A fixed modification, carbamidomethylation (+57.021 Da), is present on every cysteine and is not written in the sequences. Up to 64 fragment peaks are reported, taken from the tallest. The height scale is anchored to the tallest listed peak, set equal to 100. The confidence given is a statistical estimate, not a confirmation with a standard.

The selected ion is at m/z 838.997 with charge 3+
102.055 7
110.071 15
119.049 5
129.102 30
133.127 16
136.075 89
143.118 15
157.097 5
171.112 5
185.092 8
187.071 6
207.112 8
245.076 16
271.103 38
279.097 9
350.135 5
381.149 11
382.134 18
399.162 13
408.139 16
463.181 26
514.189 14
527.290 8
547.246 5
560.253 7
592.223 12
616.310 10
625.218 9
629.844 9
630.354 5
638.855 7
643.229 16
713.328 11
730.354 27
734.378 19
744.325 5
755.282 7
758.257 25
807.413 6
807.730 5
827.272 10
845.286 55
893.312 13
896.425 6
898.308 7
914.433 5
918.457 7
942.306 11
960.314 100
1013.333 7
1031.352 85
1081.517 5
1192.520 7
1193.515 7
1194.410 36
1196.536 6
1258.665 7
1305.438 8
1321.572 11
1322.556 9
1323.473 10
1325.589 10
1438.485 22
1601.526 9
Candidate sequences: {"GLKEGMNPSYDEYADSDEDQHD": "high, 99%"}
Chemical formula: C103H147N27O45S | Calculated mass: 2513.9765 Da | Matched intensity: 82% | Backbone bonds with an ion: 15 of 21 | Species: Homo sapiens | Order not fixed by the main ion series: G1-L2, K3-M6, P8-S9, H21-D22
Peak labels: 271.103 -> y2; 399.162 -> y3; 514.189 -> y4; 643.229 -> y5; 758.257 -> y6; 845.286 -> y7; 960.314 -> y8; 1031.352 -> y9; 1194.410 -> y10; 1323.473 -> y11; 1438.485 -> y12; 1601.526 -> y13; 893.312 -> y15++; 171.112 -> b2; 616.310 -> b6; 730.354 -> b7; 914.433 -> b9; 1192.520 -> b11; 1321.572 -> b12; 381.149 -> y3-H2O; 382.134 -> y3-NH3; 625.218 -> y5-H2O; 827.272 -> y7-H2O; 942.306 -> y8-H2O; 1013.333 -> y9-H2O; 1305.438 -> y11-H2O; 713.328 -> b7-NH3; 896.425 -> b9-H2O; 143.118 -> a2; 157.097 -> internal-PS-CO; 185.092 -> internal-PS; 187.071 -> internal-EG; 245.076 -> internal-DE; 279.097 -> internal-YD; 350.135 -> internal-YAD; 408.139 -> internal-YDE; 463.181 -> internal-PSYD; 592.223 -> internal-PSYDE; 755.282 -> internal-PSYDEY; 102.055 -> immonium E; 110.071 -> immonium H; 136.075 -> immonium Y; 1193.515 -> b11 M+1

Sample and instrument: The biological material was derived from Homo sapiens. Recorded for this sample: extract: whole proteome; method: triplex SILAC (light/medium/heavy), basic reversed-phase fractionation, Q Exactive; silac mix: light lenalidomide 1 uM, medium lenalidomide 10 uM, heavy DMSO; fraction: 06. Fragmented using HCD.